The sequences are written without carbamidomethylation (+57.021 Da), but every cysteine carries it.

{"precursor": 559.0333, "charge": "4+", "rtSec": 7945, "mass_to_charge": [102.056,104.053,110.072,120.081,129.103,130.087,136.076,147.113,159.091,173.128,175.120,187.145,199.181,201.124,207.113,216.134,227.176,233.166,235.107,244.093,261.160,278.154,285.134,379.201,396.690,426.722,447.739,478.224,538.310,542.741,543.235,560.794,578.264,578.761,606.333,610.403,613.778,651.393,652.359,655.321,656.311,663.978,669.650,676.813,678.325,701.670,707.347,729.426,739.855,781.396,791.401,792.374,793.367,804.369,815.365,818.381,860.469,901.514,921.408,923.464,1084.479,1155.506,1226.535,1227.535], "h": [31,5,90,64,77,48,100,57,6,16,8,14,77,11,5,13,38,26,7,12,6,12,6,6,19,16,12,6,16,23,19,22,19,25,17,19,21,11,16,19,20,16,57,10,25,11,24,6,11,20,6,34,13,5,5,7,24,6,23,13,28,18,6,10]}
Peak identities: 147.113 y1; 278.154 y2; 379.201 y3; 655.321 y5; 792.374 y6; 396.690 y6++; 921.408 y7; 1084.479 y8; 542.741 y8++; 1155.506 y9; 578.264 y9++; 1226.535 y10; 613.778 y10++; 669.650 y17+++; 707.347 y18+++; 227.176 b2; 610.403 b5; 129.103 y1-H2O; 130.087 y1-NH3; 781.396 b14-NH3++; 199.181 a2; 207.113 internal AY-CO; 235.107 internal AY; 244.093 internal N[Deamidated]Q; 285.134 internal HF; 102.056 E immonium; 104.053 M immonium; 110.072 H immonium; 120.081 F immonium; 136.076 Y immonium; 578.761 y9++ isotope
Possible identities:
#1 ILLRNPGN[Deamidated]QAAYEHFETMK - low, 50%
#2 ILLRNPGNQ[Deamidated]AAYEHFETMK - very low, 30%
#3 ILLRNPGNQAAYEHFETMK via the M+1 peak - very low, 20%
Protein's organism: Homo sapiens

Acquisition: organism=Homo sapiens. Recorded for this sample: material: cells; extract: HLA class I bound peptides (immunoprecipitation); fraction: SCX fraction 3. Tandem mass spectra were obtained by HCD.